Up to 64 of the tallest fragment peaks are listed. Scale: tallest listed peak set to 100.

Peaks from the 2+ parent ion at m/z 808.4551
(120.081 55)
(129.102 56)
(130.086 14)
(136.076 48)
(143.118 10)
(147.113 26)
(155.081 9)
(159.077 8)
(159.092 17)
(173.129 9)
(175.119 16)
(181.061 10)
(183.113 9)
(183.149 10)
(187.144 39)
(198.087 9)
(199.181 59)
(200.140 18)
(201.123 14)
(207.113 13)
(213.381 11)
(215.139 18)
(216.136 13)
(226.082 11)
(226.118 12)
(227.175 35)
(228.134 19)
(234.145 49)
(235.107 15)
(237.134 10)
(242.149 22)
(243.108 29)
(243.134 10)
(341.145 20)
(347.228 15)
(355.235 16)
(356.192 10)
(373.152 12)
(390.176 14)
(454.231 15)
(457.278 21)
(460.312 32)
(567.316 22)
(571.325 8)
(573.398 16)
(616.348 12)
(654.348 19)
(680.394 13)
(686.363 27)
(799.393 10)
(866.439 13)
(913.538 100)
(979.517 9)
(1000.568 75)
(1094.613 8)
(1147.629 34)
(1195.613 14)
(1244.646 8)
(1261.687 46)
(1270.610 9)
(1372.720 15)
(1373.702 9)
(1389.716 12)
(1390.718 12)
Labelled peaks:
y1 +K	147.113
y2 +S	234.145
y3 +I	347.228
y4 +L	460.312
y5 +I	573.398
y8 +PNE	913.538
y9 +S	1000.568
y10 +F	1147.629
y11 +N	1261.687
b2 +LL	227.175
b3 +Q	355.235
b5 +NF	616.348
y1-H2O	129.102
y1-NH3	130.086
y2-H2O	216.136
y11-NH3	1244.646
y12-NH3	1372.720
a2	199.181
int. IS-CO	173.129
int. IS-H2O	183.113
int. IS	201.123
int. FS-CO	207.113
int. EI-CO	215.139
int. FS	235.107
int. LQ	242.149
int. QN	243.108
int. EI	243.134
int. PNE	341.145
int. LQN	356.192
int. QNF	390.176
int. PNEI	454.231
int. PNEIL	567.316
int. PNEILI	680.394
imm(F)	120.081
Candidate peptides:
  LLQNFSPNEILISK 0.99
Molecular formula: C74H122N18O22 | Monoisotopic mass: 1614.8981 Da | Precursor error: -1.5 ppm | From protein: DNA mismatch repair protein MutS (mutS, A0A223VAZ3)

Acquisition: The sample comes from Maribacter sp. MAR_2009_72. The sample: strain: MAR_2009_72 (DSM 29384); material: cells; medium: HaHa_100V with 0.3 g/L casamino acids; treatment: galactose; dose: 2 g/L; time: harvest at OD600 0.25. Peptides were produced with trypsin as the protease. The instrument was Q Exactive HF, and the fragmentation method was HCD.